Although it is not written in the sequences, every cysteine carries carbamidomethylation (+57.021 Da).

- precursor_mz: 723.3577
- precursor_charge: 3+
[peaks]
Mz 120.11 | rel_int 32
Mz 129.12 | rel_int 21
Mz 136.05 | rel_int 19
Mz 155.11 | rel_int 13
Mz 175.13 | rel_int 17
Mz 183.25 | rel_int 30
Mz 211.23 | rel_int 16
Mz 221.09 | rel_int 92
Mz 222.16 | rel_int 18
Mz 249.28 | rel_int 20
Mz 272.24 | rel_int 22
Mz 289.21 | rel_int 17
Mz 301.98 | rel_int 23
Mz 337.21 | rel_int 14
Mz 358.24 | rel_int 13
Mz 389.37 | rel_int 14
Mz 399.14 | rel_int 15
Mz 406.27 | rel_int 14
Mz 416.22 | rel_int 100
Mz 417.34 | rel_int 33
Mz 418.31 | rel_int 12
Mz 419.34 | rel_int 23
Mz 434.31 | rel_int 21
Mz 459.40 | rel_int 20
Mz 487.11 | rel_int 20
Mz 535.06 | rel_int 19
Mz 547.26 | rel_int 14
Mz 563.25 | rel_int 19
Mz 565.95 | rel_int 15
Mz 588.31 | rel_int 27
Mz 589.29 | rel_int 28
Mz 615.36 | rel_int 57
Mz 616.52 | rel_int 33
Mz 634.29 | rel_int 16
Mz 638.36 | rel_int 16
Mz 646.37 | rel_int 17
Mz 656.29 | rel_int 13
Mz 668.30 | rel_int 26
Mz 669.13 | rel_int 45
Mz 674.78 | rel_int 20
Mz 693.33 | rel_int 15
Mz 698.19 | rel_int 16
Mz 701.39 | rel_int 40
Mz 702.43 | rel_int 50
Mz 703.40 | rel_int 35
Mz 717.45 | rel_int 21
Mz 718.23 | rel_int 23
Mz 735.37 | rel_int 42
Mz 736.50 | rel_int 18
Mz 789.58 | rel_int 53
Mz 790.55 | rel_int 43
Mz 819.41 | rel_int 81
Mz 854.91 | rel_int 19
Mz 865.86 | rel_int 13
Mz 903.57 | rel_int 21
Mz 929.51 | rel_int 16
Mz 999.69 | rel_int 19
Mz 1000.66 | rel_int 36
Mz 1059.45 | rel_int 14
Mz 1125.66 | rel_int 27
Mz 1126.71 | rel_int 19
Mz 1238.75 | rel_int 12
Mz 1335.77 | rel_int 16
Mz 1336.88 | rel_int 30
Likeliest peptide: TFGGAPGFPLGS(+79.97)PLSSPVFPR
Estimated confidence: firm
Next best: none in contention
Modified residues: phosphorylation on S12
Molecular formula: C99H147N24O29P
Theoretical neutral mass: 2167.0503 Da
Precursor mass error: +0.4 ppm
Intensity explained: 52%
Bonds covered: 14 of 20
Protein match: Desmin (DES, P17661)
Protein positions: 17-37
Species: Homo sapiens
Marked peaks:
175.13 → y1
272.24 → y2
419.34 → y3
615.36 → y5
702.43 → y6
789.58 → y7
999.69 → y9
669.13 → y12++
819.41 → y15++
903.57 → y17++
249.28 → b2
434.31 → b5
588.31 → b7
735.37 → b8
535.06 → y10-H3PO4++
1125.66 → y11-H3PO4
1238.75 → y12-H3PO4
1335.77 → y13-H3PO4
416.22 → b5-H2O
221.09 → a2
406.27 → a5
120.11 → immonium F
417.34 → b5-H2O iso1
736.50 → b8 iso1
1126.71 → y11-H3PO4 iso1

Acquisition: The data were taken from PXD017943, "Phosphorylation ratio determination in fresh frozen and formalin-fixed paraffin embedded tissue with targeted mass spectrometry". Sample organism: Homo sapiens. Sample conditions: material: fresh frozen brain tissue; clinical group: glioblastoma multiforme. Spectra were acquired on Orbitrap Fusion Lumos. Fragment tolerance: 0.5 m/z.